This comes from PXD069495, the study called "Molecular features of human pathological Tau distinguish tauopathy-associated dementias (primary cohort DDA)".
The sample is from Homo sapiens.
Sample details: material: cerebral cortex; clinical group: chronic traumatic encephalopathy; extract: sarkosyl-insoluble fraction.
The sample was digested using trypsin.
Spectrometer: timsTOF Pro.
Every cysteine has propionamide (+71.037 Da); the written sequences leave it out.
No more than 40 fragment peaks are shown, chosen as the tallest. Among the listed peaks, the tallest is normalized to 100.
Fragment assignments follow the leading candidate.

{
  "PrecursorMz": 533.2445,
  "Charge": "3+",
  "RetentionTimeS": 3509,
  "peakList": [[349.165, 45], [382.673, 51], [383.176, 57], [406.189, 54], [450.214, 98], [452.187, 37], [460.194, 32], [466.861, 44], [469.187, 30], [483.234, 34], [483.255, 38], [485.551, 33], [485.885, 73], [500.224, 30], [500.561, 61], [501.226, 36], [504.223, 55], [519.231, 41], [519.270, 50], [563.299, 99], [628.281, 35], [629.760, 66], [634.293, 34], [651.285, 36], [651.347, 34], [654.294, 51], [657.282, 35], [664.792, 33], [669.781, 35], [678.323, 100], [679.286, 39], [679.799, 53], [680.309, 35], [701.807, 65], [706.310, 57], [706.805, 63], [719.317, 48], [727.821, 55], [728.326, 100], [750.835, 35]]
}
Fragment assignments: y2 = 349.165 | y3 = 450.214 | y4 = 563.299 | y13^3 = 500.224 | b5 = 483.255 | b7-H2O = 651.347
Peptide call: VPTANVSVVDLTCR plus an iron(III) ion in place of three protons (+52.911 Da), site not determined
Assignment confidence: about even
Also possible: n/a